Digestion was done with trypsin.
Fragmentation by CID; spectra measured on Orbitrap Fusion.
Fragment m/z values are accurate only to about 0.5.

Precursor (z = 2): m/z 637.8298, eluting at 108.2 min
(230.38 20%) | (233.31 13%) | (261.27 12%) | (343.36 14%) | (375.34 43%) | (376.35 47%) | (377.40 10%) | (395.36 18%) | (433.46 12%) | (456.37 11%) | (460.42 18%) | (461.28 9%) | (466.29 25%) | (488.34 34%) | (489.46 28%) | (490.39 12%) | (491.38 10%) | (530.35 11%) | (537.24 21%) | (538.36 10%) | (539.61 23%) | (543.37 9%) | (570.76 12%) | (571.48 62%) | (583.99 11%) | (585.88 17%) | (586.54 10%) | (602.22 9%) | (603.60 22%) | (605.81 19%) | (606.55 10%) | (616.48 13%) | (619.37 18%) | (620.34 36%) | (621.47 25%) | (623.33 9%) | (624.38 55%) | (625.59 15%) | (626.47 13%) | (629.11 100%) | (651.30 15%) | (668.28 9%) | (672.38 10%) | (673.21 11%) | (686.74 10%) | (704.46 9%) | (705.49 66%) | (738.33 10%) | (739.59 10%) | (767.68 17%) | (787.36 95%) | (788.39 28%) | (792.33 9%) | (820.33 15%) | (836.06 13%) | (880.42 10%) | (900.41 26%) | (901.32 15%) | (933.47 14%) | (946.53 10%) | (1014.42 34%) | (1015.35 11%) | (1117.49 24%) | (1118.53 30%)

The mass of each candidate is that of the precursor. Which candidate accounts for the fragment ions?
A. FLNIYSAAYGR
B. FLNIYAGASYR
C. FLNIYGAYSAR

A (FLNIYSAAYGR). How many b and y ions match? 13 for A, 8 for B and 8 for C.

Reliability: very strong
Peaks accounted for: 233.31 [a2] | 261.27 [b2] | 375.34 [b3] | 395.36 [y3] | 460.42 [a4] | 466.29 [y4] | 488.34 [b4] | 537.24 [y5] | 538.36 [y5 13C] | 624.38 [y6] | 629.11 [p-H2O^2+] | 651.30 [b5] | 738.33 [b6] | 787.36 [y7] | 788.39 [y7 13C] | 880.42 [b8] | 900.41 [y8] | 901.32 [y8 13C] | 1014.42 [y9] | 1015.35 [y9 13C]